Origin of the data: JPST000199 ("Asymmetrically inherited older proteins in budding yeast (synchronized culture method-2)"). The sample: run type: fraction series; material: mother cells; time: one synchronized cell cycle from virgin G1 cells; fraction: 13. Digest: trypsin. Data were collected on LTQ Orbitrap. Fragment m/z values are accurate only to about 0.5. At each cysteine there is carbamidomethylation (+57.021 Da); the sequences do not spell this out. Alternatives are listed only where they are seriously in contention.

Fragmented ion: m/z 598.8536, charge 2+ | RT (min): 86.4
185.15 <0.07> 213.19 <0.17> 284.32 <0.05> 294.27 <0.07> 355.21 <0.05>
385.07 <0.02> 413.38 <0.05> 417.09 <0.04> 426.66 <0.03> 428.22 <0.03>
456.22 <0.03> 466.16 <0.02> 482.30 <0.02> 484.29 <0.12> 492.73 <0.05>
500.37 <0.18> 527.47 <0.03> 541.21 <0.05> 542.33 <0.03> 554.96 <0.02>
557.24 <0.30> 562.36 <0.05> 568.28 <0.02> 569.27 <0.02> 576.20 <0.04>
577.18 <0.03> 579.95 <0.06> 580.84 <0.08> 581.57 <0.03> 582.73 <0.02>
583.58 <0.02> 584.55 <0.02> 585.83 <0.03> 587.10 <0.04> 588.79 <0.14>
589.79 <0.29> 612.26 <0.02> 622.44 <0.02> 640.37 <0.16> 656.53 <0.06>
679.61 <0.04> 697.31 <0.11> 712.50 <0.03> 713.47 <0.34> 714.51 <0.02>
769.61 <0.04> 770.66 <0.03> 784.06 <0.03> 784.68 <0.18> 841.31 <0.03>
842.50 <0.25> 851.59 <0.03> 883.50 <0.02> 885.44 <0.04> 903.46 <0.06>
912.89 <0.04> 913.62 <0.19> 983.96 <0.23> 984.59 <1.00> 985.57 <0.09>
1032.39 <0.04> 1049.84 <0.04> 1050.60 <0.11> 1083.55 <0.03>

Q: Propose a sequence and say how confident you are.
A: SNIIVLSVHSK (probable, 95%)

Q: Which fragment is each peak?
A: b2-NH3 = 185.15 | b4 = 428.22 | b5 = 527.47 | y5 = 557.24 | p-H2O²⁺ = 589.79 | b6-H2O = 622.44 | b6 = 640.37 | b10 = 1050.60

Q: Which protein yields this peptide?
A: Lethal(2) giant larvae protein homolog SRO77 (SRO77, P38163), residues 105 to 115.